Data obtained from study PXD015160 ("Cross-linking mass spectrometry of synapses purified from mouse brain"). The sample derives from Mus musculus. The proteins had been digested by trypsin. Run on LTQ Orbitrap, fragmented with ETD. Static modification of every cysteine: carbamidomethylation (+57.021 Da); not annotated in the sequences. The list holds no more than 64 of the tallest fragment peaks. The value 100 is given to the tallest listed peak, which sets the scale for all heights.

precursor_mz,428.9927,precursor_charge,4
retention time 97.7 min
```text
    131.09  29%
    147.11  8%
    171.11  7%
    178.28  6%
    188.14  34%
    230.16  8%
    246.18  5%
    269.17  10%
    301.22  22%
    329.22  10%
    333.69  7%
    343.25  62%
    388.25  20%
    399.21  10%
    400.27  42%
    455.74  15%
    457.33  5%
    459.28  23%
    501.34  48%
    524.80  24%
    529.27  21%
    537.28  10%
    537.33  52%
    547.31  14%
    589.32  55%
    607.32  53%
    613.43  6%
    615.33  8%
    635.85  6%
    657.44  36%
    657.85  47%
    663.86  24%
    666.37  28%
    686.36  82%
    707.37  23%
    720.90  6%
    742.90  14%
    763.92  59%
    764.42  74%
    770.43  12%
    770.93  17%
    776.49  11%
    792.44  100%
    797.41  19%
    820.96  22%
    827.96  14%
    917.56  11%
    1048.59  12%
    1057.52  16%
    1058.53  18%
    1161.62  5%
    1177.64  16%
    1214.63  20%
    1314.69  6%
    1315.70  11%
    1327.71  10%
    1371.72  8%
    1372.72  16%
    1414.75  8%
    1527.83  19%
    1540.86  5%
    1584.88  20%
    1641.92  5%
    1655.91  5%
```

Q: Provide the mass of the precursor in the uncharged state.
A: 1711.942 Da, found by subtracting 1.00728 from the m/z and multiplying the difference by 4.

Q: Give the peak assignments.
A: 147.11: y(1) | 246.18: y(2) | 131.09: z(1) | 230.16: z(2) | 343.25: z(3) | 400.27: z(4) | 537.33: z(5) | 269.17: z(5)++ | 666.37: z(6) | 333.69: z(6)++ | 797.41: z(7) | 399.21: z(7)++ | 1057.52: z(9) | 529.27: z(9)++ | 607.32: z(10)++ | 663.86: z(11)++ | 707.37: z(12)++ | 763.92: z(13)++ | 547.31: z(14)+++ | 188.14: c(2) | 301.22: c(3) | 388.25: c(4) | 501.34: c(5) | 657.44: c(6) | 329.22: c(6)++ | 917.56: c(8) | 459.28: c(8)++ | 1048.59: c(9) | 524.80: c(9)++ | 1177.64: c(10) | 589.32: c(10)++ | 1314.69: c(11) | 657.85: c(11)++ | 1371.72: c(12) | 686.36: c(12)++ | 742.90: c(13)++ | 792.44: c(14)++ | 1058.53: z(9)+H | 1214.63: z(10)+H | 1327.71: z(11)+H | 1414.75: z(12)+H | 1527.83: z(13)+H | 764.42: z(13)++ M+1

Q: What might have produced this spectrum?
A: GLLSIRYPMEHGIVK [0.99]

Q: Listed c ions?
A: c2, c3, c4, c5, c6, c8, c9, c10, c11, c12, c13 and c14.

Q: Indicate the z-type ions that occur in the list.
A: z1, z2, z3, z4, z5, z6, z7, z9, z10, z11, z12, z13 and z14.

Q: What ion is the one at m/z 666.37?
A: m/z 666.37 is due to z(6), that is, the last 6 residues (EHGIVK), charge 1+.

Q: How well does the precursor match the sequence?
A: Error -1.5 ppm vs. calculated m/z 428.9934.